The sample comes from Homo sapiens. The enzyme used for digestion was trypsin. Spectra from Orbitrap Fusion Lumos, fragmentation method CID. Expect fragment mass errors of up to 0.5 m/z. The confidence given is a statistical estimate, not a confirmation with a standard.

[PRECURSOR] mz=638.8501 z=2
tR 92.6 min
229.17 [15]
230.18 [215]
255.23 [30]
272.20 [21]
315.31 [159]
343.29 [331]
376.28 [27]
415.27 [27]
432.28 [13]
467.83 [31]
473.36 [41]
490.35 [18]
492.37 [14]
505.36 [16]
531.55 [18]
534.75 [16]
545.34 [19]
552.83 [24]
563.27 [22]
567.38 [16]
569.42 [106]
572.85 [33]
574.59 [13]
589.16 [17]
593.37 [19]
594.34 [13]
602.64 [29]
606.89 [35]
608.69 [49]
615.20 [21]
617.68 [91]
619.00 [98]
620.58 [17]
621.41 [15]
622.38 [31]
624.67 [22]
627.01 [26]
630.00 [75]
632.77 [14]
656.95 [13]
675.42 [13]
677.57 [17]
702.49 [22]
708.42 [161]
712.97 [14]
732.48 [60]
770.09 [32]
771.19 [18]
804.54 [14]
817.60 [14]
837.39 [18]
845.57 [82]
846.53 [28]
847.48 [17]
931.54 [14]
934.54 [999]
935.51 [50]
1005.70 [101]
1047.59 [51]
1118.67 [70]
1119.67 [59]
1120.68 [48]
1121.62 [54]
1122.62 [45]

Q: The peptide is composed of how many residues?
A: 8 residues.

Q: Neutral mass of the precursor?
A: It is 1275.686 Da, since (m/z − 1.00728) × 2 gives that value.

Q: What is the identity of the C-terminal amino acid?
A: Arginine (R)

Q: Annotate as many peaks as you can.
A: y2 272.20, y3 432.28, y5 708.42, y7 934.54, y7^2 467.83, b1 343.29, b3 569.42, b4 732.48, b5 845.57, b6 1005.70, y2-NH3 255.23, y3-NH3 415.27, a1 315.31, parent-H2O^2 630.00, b5 iso1 846.53, y7 iso1 935.51

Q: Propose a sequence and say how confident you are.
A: [TMT6plex]-LPEYIC[Carbamidomethyl]PR
Confidence in the match: 99%

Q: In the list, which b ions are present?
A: b1, b3, b4, b5 and b6.

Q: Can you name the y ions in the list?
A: y2, y3, y5 and y7.